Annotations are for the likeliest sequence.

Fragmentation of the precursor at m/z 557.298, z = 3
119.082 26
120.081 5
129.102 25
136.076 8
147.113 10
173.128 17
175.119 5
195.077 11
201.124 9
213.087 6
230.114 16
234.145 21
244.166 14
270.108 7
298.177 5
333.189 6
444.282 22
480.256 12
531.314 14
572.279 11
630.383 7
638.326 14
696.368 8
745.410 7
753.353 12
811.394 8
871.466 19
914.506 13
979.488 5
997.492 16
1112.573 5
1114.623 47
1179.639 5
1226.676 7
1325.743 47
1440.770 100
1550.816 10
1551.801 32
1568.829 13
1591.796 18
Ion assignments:
- y_1, 147.113
- y_2, 234.145
- y_4, 444.282
- y_5, 531.314
- y_6, 630.383
- y_7, 745.410
- y_11, 1226.676
- y_12, 1325.743
- y_13, 1440.770
- y_14, 1568.829
- b_2, 230.114
- y_1-H2O, 129.102
- y_14-H2O, 1550.816
- y_14-NH3, 1551.801
- b_2-NH3, 213.087
- int. LS-CO, 173.128
- int. LS, 201.124
- int. SPL, 298.177
Interpretation: TQDVRPLDDVSPLSK
Confidence: secure, 99%
Elemental formula: C71H120N20O26; Matched intensity: 57%; Source protein: Site-2 protease family protein (NCAV_0296, A0A2K5APD4); Position in protein: 337-351; Protein's organism: Candidatus Nitrosocaldus; Neutral mass: 1668.872 Da

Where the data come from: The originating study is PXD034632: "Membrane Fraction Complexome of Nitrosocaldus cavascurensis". Organism: Candidatus Nitrosocaldus cavascurensis. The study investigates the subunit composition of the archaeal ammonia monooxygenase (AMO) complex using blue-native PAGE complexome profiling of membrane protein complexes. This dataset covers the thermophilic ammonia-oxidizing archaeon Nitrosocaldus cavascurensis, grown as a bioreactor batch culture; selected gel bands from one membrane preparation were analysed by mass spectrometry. Conditions of this sample: material: cell membrane fraction; medium: freshwater medium with 1 mM ammonium chloride and 1 mM pyruvate; setting: bioreactor batch culture at 68 °C, pH 7.0; extract: n-dodecyl-beta-D-maltoside solubilized membrane proteins, blue-native PAGE gel bands. Proteins were subjected to digestion with trypsin. Instrument used: Q Exactive HF. Fragments with a clear isotope pattern were recalculated as singly charged ions.